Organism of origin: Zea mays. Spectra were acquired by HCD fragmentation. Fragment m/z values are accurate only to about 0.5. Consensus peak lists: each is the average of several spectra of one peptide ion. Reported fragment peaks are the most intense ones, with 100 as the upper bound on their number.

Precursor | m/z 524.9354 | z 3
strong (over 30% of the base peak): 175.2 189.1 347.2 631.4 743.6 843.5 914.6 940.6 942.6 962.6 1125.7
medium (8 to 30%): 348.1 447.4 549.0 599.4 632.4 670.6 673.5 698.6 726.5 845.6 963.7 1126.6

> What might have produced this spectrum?
SEYPRPLVFHDGR
Assignment confidence: near certain
Other candidates: none

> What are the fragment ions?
{"y1": 175.2, "a2": 189.1, "y3": 347.2, "y9^2+": 549.0, "y5": 631.4, "y5 13C": 632.4, "y12^2+": 743.6, "y7 or b7": 843.5, "y8": 940.6, "b8": 942.6}

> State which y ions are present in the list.
y1, y3, y5, y8, y9 and y12.

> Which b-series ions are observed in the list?
b8.